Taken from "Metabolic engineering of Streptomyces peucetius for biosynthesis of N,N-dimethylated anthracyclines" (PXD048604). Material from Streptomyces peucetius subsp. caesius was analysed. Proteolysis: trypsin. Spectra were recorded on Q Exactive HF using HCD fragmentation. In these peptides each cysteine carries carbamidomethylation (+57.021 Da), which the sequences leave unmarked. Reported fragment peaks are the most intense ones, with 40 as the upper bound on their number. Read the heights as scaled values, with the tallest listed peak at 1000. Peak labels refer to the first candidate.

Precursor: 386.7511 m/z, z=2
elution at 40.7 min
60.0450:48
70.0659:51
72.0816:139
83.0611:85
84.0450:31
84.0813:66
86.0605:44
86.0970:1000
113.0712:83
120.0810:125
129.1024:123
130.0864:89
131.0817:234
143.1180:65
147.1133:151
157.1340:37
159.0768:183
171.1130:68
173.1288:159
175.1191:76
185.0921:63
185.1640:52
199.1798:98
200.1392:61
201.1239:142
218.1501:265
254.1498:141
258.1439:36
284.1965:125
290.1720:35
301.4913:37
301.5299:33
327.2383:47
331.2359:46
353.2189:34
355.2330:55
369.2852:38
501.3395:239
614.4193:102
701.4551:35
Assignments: 60.0450 = Imm-S, 84.0813 = Imm-K-NH3, 86.0970 = Imm-L/I, 129.1024 = y1-H2O, 130.0864 = y1-NH3, 131.0817 = a2, 143.1180 = int. LG-CO, 147.1133 = y1, 159.0768 = b2, 171.1130 = int. LG, 200.1392 = y2-H2O, 201.1239 = y2-NH3, 218.1501 = y2, 254.1498 = b3-H2O, 284.1965 = int. LLG, 331.2359 = y3, 355.2330 = int. LGLA, 501.3395 = y5, 614.4193 = y6, 701.4551 = y7
Putative IDs:
* ASLLGLAK	0.99
Modified residues: none
Theoretical neutral mass: 771.4854 Da
Matched intensity: 71%
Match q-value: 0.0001
Stretches of unproven order: L4-G5